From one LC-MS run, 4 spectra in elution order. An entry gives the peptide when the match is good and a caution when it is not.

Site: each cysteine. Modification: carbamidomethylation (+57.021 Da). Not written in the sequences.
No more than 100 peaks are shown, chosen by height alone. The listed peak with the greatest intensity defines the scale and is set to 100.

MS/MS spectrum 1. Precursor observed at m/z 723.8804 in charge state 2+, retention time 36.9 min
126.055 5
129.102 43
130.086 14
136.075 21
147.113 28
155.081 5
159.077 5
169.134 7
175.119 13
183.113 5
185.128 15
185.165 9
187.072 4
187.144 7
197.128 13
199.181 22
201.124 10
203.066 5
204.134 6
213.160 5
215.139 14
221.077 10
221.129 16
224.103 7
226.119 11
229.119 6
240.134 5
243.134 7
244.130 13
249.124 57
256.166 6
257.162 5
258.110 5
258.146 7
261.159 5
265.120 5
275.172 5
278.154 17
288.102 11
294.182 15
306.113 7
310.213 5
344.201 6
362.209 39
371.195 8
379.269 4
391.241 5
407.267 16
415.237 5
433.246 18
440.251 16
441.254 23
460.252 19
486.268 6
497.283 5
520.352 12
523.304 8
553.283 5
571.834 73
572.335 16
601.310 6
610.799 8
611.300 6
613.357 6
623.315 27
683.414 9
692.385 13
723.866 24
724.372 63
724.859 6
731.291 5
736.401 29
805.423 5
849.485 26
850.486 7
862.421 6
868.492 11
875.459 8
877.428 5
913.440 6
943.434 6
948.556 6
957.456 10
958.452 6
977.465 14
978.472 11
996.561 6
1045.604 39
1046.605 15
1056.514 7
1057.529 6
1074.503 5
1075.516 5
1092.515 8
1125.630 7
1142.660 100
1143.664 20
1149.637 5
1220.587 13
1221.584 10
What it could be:
- ILDKN(+0.98)EQDVLMK, probability 0.80
- ILDKNEQ(+0.98)DVLMK, probability 0.10
Ion assignments (top candidate): 129.102 y1-H2O; 147.113 y1; 199.181 a2; 278.154 y2; 977.465 y8; 130.086 y1-NH3; 1220.587 y10; 978.472 y8 13C; 957.456 b8; 1221.584 y10 13C; 610.799 y10 2+; 1056.514 b9; 958.452 b8 13C; 611.300 y10 2+ 13C; 862.421 y7; 553.283 y9 2+; 391.241 y3

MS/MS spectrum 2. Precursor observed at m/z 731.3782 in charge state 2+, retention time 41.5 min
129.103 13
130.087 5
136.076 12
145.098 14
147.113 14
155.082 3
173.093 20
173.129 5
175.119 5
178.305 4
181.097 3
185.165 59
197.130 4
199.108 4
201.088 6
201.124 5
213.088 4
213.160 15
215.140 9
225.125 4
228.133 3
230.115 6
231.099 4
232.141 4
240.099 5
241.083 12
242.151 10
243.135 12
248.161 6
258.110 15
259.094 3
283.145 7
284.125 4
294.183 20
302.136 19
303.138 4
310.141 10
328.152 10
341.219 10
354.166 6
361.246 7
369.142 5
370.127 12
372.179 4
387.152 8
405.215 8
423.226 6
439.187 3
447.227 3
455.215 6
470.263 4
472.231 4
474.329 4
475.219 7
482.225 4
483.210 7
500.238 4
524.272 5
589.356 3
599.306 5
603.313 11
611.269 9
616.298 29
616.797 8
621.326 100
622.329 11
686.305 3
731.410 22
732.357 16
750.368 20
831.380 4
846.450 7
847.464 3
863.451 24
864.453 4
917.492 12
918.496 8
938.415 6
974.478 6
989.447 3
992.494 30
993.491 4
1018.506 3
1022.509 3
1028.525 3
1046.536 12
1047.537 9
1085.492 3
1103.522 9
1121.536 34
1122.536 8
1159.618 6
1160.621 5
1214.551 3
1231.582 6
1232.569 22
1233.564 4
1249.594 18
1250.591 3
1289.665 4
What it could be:
- VVDGVELLVN(+0.98)M(+15.99)EK, probability 0.50
- VLQNVDQELFEK, probability 0.05
Ion assignments (top candidate): 992.494 y8; 863.451 y7; 750.368 y6; 147.113 y1; 129.103 y1-H2O; 423.226 y7-H2O 2+; 974.478 y8-H2O; 599.306 b6; 130.087 y1-NH3; 470.263 b5; 993.491 y8 13C; 864.453 y7 13C

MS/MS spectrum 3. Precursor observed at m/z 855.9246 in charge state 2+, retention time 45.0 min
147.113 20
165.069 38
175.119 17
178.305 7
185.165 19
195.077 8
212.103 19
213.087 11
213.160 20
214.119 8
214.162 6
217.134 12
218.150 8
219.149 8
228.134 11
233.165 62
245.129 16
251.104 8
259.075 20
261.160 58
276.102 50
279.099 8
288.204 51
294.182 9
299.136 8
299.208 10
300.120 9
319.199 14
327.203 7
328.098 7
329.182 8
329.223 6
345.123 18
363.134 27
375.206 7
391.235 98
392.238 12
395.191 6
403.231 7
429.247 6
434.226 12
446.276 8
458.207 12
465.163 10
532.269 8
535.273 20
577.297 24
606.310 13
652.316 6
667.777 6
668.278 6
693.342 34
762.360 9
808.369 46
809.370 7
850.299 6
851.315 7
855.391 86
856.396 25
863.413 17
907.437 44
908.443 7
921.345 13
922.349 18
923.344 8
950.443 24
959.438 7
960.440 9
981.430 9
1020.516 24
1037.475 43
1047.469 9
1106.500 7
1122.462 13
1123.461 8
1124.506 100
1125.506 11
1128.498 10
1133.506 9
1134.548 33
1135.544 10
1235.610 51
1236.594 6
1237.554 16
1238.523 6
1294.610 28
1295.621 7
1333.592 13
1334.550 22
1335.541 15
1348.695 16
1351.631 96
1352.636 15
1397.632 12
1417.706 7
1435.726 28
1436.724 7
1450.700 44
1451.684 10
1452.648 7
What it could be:
- MQ(+0.98)TLTNLVDSATDTAK as its M+1 isotope, probability 0.50
- MQTLTNLVDSATDTAK as its M+2 isotope, probability 0.40
Ion assignments (top candidate): 1235.610 y12; 808.369 y8; 907.437 y9; 693.342 y7; 1020.516 y10; 535.273 y5; 147.113 y1; 1348.695 y13; 319.199 y3; 606.310 y6; 434.226 y4; 218.150 y2; 809.370 y8 13C; 908.443 y9 13C

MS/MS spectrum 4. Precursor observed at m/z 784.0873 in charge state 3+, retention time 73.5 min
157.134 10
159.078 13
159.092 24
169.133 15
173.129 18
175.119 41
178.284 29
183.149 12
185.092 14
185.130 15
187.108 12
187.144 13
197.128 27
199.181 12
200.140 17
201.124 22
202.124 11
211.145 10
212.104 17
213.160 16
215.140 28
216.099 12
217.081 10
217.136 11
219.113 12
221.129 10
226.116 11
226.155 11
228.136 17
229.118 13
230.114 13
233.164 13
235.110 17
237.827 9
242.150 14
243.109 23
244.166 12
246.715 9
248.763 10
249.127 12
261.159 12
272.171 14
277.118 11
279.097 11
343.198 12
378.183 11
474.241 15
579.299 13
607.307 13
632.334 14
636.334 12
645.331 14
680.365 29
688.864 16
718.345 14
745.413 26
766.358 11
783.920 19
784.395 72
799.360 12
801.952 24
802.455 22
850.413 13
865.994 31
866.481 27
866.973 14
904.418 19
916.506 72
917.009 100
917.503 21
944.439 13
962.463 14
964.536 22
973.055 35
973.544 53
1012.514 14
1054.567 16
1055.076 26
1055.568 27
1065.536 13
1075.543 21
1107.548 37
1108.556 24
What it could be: no peptide assigned

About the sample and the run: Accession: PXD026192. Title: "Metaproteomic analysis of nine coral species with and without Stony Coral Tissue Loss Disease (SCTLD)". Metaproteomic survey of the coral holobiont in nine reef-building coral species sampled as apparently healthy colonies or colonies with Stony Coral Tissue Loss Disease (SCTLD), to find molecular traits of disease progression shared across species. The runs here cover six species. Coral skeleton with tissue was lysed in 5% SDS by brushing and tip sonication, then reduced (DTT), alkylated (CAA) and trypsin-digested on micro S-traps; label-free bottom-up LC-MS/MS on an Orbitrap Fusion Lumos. Experimental condition: organism: Pseudodiploria clivosa; material: coral nubbin (tissue with skeleton). Proteins were digested with trypsin. Acquisition instrument: Orbitrap Fusion Lumos.